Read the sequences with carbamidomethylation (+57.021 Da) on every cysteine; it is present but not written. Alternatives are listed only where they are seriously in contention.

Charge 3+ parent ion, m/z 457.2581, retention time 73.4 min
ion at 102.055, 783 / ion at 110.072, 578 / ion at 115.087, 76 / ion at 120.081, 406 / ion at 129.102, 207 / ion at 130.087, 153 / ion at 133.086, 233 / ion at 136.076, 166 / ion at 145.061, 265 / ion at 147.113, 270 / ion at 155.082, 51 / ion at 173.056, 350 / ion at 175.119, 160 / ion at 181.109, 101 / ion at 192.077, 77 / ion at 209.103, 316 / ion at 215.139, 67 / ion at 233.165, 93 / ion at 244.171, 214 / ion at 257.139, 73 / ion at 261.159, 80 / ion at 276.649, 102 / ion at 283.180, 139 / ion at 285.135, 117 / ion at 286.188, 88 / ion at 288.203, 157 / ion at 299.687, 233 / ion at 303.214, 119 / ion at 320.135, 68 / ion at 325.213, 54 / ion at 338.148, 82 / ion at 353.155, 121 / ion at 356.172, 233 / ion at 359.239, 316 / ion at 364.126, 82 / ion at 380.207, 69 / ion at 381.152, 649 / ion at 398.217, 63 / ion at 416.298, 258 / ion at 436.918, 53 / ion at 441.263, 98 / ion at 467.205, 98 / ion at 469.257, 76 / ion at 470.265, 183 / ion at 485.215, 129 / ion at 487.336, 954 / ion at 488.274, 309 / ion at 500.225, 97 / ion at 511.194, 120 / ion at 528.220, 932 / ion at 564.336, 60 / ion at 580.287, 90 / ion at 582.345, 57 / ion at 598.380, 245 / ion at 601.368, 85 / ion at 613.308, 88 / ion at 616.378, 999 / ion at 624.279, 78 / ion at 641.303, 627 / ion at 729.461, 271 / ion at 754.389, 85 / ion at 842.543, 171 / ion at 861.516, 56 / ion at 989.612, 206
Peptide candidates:
1) (+43.01)-EAHFLLEALRK, 99%
Modified residues: carbamylation on the N-terminus
Chemical formula: C62H100N18O17
Protein: Cytochrome P450 2E1 (CYP2E1, P05181)
Matched peaks: 102.055 (immonium E), 110.072 (immonium H), 120.081 (immonium F), 129.102 (y1-H2O), 130.087 (y1-NH3), 145.061 (a1), 147.113 (y1), 173.056 (b1), 181.109 (int(AH-CO)), 209.103 (int(AH)), 233.165 (int(FL-CO)), 244.171 (y4 2+), 257.139 (int(HF-CO)), 261.159 (int(FL)), 285.135 (int(HF)), 286.188 (y2-NH3), 299.687 (y5-H2O 2+), 303.214 (y2), 353.155 (a3), 356.172 (int(AHF)), 381.152 (b3), 398.217 (int(HFL)), 416.298 (y3), 469.257 (int(AHFL)), 487.336 (y4), 500.225 (a4), 528.220 (b4), 613.308 (a5), 616.378 (y5), 641.303 (b5), 729.461 (y6), 754.389 (b6), 842.543 (y7), 989.612 (y8)

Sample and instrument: The sample was sourced from Homo sapiens. Recorded for this sample: material: liver tissue; method: LC-MS/MS, Q Exactive HF. The proteins were cleaved with trypsin. Precursors were fragmented using HCD.